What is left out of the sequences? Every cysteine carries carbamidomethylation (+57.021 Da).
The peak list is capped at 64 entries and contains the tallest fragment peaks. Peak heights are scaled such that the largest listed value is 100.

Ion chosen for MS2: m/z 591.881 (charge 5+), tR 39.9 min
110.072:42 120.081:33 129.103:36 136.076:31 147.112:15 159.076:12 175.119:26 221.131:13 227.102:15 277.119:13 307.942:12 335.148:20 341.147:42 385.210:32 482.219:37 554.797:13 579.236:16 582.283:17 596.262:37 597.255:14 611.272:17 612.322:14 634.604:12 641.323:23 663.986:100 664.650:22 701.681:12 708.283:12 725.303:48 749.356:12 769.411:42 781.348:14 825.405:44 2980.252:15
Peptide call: SRYPHKPEIN[Deamidated]STTHPGADLQENFCR
Conf.: 0.95
Other possibilities: none close
PTMs: deamidation on N10; Bond coverage: 11 of 24; Source protein: Prothrombin (F2, P00734); Organism: Homo sapiens; Observed mass: 2954.369 Da
Assigned peaks: b18+++ 663.986; y5 725.303; b14++ 825.405; int(PGAD) 341.147; immonium H 110.072; b6 769.411; y4 596.262; y3 482.219; immonium F 120.081; b6++ 385.210; immonium Y 136.076; y1 175.119; b5 641.323; y2 335.148; y4-NH3 579.236; int(PE) 227.102; b9++ 554.797; b19+++ 701.681; y5-NH3 708.283

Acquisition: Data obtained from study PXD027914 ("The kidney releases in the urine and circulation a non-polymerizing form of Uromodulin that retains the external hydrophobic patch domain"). Taxonomy: Homo sapiens. The sample: material: urine; method: Orbitrap Exploris 480, FAIMS 3 compensation voltages, 180 min gradient. Enzyme: trypsin. Ions fragmented via HCD.